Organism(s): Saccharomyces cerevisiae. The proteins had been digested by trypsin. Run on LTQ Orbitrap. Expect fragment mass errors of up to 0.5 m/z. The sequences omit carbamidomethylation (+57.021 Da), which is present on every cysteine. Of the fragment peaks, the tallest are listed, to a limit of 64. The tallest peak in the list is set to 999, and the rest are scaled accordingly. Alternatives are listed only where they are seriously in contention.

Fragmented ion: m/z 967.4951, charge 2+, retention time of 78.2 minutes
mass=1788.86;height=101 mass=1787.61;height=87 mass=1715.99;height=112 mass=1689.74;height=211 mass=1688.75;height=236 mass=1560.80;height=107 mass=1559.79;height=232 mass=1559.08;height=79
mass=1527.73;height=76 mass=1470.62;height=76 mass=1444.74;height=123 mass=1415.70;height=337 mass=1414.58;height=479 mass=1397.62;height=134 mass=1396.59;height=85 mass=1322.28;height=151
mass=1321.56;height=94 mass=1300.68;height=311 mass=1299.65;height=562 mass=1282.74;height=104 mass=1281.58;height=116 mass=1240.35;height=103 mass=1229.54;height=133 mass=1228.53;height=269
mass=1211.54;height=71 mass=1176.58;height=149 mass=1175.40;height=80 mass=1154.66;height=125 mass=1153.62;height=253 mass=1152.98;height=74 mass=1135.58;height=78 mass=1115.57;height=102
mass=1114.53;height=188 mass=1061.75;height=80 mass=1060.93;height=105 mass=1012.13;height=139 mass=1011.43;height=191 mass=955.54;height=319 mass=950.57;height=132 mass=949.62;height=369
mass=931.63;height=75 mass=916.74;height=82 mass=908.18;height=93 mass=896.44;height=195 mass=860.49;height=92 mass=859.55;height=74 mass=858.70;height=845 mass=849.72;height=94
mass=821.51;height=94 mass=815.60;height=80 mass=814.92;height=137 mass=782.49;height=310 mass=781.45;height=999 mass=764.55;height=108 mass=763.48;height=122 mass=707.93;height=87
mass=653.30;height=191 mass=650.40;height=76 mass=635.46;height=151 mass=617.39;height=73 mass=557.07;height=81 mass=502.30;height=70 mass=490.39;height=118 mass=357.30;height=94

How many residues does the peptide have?
17 residues long.

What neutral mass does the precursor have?
1932.976 Da, where the mass equals 2 times (m/z − 1.00728).

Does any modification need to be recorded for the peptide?
None to report.

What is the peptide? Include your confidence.
FVNECNGQISVALQNLK
Assignment confidence: strong
Also possible: none

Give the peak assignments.
y4 (502.30) | y13 (1444.74) | b4 (490.39) | b5 (650.40) | b7 (821.51) | b8 (949.62) | y3-NH3 (357.30) | y11-NH3 (1153.62) | b13-H2O (1414.58) | b8 iso1 (950.57) | y11-NH3 iso1 (1154.66) | b13-H2O iso1 (1415.70)

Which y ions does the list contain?
y4 and y13.

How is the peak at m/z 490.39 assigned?
m/z 490.39 is b4: the first 4 residues (FVNE), charge 1+.

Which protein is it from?
Protein LUC7 (LUC7, Q07508), residues 104 to 120.